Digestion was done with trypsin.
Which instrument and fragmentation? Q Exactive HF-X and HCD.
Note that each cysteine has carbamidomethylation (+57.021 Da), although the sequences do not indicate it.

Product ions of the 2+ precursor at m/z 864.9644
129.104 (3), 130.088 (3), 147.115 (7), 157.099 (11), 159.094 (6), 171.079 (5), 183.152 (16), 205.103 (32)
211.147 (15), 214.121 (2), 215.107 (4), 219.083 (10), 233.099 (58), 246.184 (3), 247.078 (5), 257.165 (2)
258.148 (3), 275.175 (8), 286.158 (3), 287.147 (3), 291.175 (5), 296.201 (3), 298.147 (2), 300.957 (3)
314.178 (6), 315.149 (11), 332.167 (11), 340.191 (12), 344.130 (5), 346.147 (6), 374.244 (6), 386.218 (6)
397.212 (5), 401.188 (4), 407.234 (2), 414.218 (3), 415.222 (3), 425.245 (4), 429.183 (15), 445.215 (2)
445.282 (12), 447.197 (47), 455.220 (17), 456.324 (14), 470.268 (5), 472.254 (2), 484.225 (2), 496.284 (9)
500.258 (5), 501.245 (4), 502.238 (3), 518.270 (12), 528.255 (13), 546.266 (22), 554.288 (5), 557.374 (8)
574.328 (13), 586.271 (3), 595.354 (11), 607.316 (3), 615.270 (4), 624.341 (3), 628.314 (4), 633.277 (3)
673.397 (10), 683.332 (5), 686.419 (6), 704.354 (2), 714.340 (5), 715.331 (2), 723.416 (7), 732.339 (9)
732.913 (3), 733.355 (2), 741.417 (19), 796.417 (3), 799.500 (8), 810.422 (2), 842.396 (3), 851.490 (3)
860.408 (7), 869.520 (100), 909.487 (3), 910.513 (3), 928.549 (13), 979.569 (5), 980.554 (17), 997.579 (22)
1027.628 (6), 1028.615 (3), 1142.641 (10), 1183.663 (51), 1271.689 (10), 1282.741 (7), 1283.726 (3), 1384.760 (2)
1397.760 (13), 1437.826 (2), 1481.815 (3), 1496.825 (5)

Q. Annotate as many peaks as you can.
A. 147.115 -> y1 +K; 275.175 -> y2 +Q; 374.244 -> y3 +V; 445.282 -> y4 +A; 574.328 -> y5 +E; 673.397 -> y6 +V; 869.520 -> y8 +PV; 997.579 -> y9 +Q; 1183.663 -> y10 +W; 1282.741 -> y11 +V; 1397.760 -> y12 +D; 1496.825 -> y13 +V; 233.099 -> b2 +TM; 332.167 -> b3 +V; 447.197 -> b4 +D; 546.266 -> b5 +V; 860.408 -> b7 +WQ; 129.104 -> y1-H2O; 130.088 -> y1-NH3; 257.165 -> y2-H2O; 258.148 -> y2-NH3; 979.569 -> y9-H2O; 980.554 -> y9-NH3; 429.183 -> b4-H2O; 528.255 -> b5-H2O; 714.340 -> b6-H2O; 842.396 -> b7-H2O; 205.103 -> a2; 518.270 -> a5; 215.107 -> internal VD; 286.158 -> internal VW; 296.201 -> internal PVV; 314.178 -> internal VDV; 315.149 -> internal WQ; 346.147 -> internal MVD; 401.188 -> internal DVW; 414.218 -> internal VWQ; 425.245 -> internal PVVE; 445.215 -> internal MVDV; 496.284 -> internal PVVEA; 500.258 -> internal VDVW; 595.354 -> internal PVVEAV; 159.094 -> imm W

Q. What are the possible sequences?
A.
#1 TMVDVWQPVVEAVQK - 99%
Likely co-fragmented peptide: DMPLEDVEIETPLVK (2+), giving 246.184 -> y2; 247.078 -> b2; 344.130 -> b3; 456.324 -> y4; 557.374 -> y5; 686.419 -> y6; 799.500 -> y7; 928.549 -> y8; 1142.641 -> y10; 1271.689 -> y11